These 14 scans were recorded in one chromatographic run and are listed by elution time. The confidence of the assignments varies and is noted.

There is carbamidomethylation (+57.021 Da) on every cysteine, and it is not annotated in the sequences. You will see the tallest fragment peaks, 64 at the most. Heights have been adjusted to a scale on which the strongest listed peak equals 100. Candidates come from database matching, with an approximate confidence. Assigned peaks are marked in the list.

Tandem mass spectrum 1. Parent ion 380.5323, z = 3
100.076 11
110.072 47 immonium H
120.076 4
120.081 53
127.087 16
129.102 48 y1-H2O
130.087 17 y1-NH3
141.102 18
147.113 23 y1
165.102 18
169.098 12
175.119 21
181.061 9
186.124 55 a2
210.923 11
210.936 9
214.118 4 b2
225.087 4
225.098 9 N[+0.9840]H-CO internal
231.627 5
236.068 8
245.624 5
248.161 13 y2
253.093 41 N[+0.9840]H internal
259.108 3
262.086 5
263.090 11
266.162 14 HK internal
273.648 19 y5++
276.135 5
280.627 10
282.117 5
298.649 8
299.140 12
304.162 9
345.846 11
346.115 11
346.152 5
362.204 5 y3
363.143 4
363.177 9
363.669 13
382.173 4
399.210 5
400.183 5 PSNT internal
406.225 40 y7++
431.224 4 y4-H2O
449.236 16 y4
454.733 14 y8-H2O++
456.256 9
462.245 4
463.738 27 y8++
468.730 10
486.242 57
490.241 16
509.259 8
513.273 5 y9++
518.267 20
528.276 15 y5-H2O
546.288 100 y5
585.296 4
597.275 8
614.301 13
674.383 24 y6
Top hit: NVN[+0.9840]HKPSNTK, 99%
Molecular formula: C47H78N16O17
Theoretical neutral mass: 1138.5731 Da
Matched intensity: 53%
Bond coverage: 9 of 9

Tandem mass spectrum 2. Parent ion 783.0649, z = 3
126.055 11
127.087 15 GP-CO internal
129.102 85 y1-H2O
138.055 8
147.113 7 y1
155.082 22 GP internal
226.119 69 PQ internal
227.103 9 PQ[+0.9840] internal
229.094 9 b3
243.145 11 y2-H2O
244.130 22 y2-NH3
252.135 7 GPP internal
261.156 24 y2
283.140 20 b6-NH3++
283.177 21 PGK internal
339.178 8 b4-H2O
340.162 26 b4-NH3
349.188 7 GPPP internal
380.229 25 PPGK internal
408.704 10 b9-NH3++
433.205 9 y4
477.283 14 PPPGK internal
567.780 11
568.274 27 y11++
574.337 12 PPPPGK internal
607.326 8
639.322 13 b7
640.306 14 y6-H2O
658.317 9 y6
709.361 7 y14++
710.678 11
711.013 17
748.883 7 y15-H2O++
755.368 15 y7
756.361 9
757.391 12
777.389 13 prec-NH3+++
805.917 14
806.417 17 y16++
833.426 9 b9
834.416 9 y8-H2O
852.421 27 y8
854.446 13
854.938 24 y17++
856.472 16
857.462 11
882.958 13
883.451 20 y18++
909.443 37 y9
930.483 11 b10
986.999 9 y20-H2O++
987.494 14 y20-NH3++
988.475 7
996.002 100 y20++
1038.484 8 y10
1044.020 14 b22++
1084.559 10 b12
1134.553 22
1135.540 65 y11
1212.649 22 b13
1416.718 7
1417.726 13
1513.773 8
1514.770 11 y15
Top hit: GGNKPQGPPPPGKPQ[+0.9840]GPPPQGDNK, 99%
Molecular formula: C102H159N31O33
Theoretical neutral mass: 2346.1717 Da
Matched intensity: 82%
Bond coverage: 17 of 23

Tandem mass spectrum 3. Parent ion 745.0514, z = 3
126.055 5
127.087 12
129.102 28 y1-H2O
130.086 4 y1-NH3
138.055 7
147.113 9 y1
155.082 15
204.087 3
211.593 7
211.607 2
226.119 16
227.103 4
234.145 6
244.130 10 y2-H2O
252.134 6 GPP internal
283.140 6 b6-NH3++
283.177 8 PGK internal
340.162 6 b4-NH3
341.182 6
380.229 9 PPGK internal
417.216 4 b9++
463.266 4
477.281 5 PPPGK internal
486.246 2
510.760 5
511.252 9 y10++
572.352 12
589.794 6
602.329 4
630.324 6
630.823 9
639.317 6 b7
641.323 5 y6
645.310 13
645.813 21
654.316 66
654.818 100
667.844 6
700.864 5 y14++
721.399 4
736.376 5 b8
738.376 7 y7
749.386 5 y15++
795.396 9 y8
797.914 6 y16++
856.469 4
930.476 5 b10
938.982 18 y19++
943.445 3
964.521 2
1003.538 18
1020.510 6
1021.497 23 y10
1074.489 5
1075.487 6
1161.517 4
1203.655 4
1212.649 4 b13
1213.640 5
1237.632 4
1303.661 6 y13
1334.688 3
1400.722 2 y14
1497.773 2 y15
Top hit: GGNKPQGPPPPGKPQ[+0.9840]GPPPQGDK, 90%
Molecular formula: C98H153N29O31
Theoretical neutral mass: 2232.1287 Da
Matched intensity: 34%
Bond coverage: 10 of 22

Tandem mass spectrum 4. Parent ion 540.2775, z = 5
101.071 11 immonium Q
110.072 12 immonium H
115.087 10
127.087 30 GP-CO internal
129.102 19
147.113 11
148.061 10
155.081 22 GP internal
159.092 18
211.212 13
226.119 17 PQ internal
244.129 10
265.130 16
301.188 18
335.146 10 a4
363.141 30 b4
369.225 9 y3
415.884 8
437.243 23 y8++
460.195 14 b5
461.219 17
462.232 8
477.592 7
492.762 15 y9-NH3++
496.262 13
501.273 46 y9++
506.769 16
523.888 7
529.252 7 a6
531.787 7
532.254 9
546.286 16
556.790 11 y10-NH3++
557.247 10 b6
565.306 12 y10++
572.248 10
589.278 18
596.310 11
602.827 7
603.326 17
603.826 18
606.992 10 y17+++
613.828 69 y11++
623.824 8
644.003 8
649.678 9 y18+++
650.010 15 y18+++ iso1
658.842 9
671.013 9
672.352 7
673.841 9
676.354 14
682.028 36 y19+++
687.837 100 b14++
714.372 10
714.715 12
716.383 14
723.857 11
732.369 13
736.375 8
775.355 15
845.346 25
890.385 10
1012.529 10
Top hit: [-17.0265]-QGGHPPPPQGRPQGPPQQGGHPRPPR, 90%
Molecular formula: C117H177N43O32
Theoretical neutral mass: 2696.3545 Da
Matched intensity: 51%
Bond coverage: 12 of 25
Probable second peptide in the scan: KPECQSDWQCPGK [z=3] - 147.113 y1; 301.188 y3; 461.219 y4; 589.278 y5; 775.355 y6; 845.346 b7; 890.385 y7

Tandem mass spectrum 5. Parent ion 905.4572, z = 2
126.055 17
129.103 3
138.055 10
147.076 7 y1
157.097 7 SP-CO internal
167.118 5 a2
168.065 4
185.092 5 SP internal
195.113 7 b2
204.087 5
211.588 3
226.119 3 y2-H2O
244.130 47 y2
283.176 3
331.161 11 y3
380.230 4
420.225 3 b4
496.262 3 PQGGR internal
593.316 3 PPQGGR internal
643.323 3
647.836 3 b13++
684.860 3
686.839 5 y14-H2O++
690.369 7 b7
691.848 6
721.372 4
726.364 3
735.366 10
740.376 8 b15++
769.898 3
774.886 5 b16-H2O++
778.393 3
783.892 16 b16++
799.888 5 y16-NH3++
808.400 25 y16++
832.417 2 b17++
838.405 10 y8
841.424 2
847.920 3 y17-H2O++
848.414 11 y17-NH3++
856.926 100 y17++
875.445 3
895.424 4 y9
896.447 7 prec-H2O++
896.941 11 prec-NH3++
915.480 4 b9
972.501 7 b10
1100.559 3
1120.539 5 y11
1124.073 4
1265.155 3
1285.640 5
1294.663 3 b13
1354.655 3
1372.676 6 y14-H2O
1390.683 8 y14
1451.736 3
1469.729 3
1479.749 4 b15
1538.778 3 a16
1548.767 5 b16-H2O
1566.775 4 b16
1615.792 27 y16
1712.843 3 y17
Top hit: PPPQGGRPQGPPQGQSPQ, 99%
Molecular formula: C77H120N26O25
Theoretical neutral mass: 1808.8918 Da
Matched intensity: 78%
Bond coverage: 10 of 17

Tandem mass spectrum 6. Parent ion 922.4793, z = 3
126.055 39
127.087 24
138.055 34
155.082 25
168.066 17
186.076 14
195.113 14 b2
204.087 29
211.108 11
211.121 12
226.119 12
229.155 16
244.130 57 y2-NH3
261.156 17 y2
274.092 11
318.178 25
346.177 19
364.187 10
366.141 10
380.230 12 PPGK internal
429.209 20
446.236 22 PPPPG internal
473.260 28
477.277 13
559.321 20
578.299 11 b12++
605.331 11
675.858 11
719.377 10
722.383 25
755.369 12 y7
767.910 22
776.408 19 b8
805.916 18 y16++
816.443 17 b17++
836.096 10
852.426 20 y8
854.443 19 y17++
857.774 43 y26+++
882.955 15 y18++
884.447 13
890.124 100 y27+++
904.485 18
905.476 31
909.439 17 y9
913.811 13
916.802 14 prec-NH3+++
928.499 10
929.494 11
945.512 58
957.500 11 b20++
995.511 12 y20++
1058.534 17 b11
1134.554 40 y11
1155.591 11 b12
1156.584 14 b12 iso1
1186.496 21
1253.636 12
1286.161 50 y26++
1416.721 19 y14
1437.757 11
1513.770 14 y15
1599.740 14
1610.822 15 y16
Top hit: PPPQGGNKPQGPPPPGKPQGPPPQGDNK, 90%
Molecular formula: C122H189N37O37
Theoretical neutral mass: 2764.4045 Da
Matched intensity: 48%
Bond coverage: 13 of 27

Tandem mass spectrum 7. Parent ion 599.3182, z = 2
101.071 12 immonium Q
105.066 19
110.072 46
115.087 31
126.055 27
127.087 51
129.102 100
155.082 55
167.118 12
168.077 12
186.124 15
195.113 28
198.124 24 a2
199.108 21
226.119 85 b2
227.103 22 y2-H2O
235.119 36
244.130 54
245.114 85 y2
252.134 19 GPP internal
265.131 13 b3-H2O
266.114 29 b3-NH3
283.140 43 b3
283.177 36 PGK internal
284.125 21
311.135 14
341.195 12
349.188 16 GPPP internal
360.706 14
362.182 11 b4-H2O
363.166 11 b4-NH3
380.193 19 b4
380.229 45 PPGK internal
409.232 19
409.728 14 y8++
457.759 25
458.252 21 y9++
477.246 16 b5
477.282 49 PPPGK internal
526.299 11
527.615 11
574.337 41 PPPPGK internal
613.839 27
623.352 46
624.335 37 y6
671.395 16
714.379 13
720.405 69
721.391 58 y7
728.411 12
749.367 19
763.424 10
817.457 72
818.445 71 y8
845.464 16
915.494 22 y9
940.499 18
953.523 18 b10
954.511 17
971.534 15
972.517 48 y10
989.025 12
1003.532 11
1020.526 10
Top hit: PQGPPPPPGKPQ[+0.9840], 98%
Molecular formula: C55H84N14O16
Theoretical neutral mass: 1196.6190 Da
Matched intensity: 46%
Bond coverage: 6 of 11

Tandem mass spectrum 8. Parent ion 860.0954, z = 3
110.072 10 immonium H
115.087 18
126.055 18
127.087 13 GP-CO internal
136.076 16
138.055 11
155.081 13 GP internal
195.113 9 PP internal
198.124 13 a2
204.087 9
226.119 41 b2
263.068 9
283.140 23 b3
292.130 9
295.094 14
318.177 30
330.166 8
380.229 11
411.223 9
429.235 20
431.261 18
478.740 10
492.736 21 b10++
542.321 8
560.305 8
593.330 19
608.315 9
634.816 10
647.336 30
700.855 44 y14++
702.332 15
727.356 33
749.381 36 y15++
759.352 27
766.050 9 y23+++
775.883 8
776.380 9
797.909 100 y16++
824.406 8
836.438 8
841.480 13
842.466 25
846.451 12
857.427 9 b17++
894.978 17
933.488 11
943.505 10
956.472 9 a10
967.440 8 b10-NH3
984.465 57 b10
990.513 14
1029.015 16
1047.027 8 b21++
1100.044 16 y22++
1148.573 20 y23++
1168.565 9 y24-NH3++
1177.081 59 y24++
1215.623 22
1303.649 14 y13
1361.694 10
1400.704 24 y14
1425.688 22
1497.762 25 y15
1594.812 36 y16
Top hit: PQGPPQQGGHPPPPQGRPQGPPQQGG, 90%
Molecular formula: C111H168N38O34
Theoretical neutral mass: 2577.2585 Da
Matched intensity: 52%
Bond coverage: 9 of 25

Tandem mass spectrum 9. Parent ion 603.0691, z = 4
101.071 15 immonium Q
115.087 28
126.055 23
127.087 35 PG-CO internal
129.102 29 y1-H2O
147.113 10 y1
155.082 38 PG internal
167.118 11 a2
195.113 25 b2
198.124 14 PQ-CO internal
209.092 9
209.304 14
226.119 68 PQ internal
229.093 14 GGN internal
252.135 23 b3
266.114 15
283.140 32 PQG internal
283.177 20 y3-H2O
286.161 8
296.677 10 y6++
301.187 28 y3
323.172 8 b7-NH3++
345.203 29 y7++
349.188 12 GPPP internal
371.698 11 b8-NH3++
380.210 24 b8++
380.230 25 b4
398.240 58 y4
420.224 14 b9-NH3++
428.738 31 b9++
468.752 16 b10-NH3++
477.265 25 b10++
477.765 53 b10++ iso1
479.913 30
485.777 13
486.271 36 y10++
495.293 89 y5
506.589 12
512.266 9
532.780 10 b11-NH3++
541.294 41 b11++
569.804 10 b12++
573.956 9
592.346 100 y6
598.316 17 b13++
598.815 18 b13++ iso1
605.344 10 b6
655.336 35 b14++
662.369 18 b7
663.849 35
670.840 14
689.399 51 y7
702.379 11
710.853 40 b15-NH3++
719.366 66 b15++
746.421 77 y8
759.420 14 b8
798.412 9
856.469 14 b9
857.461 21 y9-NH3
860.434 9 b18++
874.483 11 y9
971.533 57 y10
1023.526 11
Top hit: PPGKPQGPPPQGGNQPQGPPPPPGK isolated at M+1, 90%
Molecular formula: C108H166N32O31
Theoretical neutral mass: 2407.2397 Da
Matched intensity: 85%
Bond coverage: 21 of 24

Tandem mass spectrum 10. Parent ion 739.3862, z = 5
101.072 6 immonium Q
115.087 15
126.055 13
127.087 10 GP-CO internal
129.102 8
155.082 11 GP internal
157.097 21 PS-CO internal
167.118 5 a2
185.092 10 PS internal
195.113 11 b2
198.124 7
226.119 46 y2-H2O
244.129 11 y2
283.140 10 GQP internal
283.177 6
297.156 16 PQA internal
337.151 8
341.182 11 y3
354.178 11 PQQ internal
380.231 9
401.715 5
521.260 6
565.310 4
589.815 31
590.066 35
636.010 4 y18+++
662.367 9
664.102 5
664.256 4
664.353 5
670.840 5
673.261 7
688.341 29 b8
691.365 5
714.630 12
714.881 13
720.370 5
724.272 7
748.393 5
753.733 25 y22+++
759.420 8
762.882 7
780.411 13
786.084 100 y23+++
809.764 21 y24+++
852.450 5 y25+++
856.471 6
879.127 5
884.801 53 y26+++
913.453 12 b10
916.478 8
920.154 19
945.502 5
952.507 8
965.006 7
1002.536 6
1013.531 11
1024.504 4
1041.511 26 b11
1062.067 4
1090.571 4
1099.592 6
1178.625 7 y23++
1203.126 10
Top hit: PPPPAGGNPQQPQAPPAGQPQGPPRPPQGGRPSRPPQ, 90%
Molecular formula: C161H250N54O47
Theoretical neutral mass: 3691.8832 Da
Matched intensity: 56%
Bond coverage: 11 of 36

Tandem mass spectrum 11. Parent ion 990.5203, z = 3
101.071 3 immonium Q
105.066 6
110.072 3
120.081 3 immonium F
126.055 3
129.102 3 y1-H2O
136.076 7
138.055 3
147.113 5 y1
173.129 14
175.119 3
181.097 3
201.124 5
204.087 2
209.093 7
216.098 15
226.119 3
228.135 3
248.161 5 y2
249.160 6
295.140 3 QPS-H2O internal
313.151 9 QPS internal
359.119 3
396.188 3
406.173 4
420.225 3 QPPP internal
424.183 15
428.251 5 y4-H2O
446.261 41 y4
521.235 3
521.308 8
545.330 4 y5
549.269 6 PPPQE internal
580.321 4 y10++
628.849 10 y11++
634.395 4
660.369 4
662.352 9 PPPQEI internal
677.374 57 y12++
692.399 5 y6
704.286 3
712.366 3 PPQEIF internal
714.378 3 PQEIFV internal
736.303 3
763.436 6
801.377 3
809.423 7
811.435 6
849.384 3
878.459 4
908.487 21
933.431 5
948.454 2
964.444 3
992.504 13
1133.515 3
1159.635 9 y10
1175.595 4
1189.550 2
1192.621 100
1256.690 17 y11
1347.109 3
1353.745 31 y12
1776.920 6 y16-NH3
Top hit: PPQLQQQQVKQPSQPPPQEIFVPTTK isolated at M+1, 15%; else PPQLQQQQVKQ[+0.9840]PSQPPPQEIFVPTTK, 15%; else PPQLQQQQVKQPSQ[+0.9840]PPPQEIFVPTTK, 10%; else PPQLQQQ[+0.9840]QVKQPSQPPPQEIFVPTTK, 10%

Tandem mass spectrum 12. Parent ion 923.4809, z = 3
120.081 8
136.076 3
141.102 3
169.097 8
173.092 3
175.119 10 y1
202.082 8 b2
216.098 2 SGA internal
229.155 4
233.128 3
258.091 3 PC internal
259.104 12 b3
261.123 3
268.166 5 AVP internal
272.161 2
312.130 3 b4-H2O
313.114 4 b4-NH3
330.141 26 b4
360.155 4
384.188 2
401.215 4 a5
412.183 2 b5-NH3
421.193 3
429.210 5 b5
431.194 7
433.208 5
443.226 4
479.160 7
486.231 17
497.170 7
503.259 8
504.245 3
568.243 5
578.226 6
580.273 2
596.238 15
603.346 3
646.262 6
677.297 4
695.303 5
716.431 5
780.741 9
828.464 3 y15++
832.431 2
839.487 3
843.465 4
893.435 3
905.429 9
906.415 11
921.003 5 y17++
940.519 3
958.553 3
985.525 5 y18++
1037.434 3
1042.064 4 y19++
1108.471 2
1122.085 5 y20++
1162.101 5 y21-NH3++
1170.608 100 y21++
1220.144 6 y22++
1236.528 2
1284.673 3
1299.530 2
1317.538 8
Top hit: NSGAVPCLENAVITLAQRENSAAVQR, 90%
Molecular formula: C114H194N38O40S
Theoretical neutral mass: 2767.4035 Da
Matched intensity: 50%
Bond coverage: 10 of 25
Probable second peptide in the scan: SRELDECFAQANDQM[+15.9949]EILDSLIR [z=3] - 603.346 y5; 716.431 y6; 958.553 y8; 1037.434 b8; 1108.471 b9; 1236.528 b10

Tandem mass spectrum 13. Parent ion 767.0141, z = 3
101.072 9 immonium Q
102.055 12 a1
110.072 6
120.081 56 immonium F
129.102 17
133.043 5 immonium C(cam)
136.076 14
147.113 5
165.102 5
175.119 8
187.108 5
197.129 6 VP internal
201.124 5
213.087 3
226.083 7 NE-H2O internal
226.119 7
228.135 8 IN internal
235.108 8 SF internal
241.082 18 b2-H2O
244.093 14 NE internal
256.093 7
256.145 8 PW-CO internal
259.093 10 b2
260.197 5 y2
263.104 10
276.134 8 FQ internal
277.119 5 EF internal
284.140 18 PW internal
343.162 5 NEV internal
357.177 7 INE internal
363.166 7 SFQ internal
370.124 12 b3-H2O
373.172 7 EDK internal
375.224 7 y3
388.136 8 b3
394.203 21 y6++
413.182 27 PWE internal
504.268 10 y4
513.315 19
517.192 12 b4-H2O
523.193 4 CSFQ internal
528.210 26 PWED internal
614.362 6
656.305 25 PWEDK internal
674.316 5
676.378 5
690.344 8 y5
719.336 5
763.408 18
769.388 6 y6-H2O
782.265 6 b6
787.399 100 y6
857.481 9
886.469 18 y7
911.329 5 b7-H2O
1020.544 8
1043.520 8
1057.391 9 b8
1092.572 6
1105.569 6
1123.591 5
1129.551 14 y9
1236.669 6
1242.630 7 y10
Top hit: EEEFCSFQINEVPWEDKI, 99%
Molecular formula: C103H147N23O35S
Theoretical neutral mass: 2298.0151 Da
Matched intensity: 73%
Bond coverage: 11 of 17

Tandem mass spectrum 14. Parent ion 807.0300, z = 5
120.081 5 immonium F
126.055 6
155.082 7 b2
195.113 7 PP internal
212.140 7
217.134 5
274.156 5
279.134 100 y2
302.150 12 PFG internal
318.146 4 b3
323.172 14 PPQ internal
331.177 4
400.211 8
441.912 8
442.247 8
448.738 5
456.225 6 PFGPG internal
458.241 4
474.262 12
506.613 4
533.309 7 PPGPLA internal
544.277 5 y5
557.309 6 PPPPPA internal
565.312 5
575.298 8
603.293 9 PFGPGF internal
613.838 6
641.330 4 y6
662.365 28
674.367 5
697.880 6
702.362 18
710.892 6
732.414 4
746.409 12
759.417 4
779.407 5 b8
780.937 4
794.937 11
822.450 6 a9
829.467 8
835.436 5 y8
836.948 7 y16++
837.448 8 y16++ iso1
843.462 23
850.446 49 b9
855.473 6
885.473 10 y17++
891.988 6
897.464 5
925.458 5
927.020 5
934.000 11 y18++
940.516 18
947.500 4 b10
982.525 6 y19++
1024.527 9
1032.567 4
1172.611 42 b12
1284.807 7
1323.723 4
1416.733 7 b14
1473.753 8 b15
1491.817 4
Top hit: GPYPPGPLAPPQPFGPGFVPPPPPPPYGPGRIPPPPPAPY, 90%
Molecular formula: C201H280N44O45
Theoretical neutral mass: 4030.0974 Da
Matched intensity: 54%
Bond coverage: 16 of 39

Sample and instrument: This sample is of Homo sapiens origin. Experimental condition: material: stimulated saliva; extract: LysC and trypsin digest; method: nano-LC C18 reversed phase, Q Exactive HF, top12 DDA HCD. The data were collected using HCD fragmentation.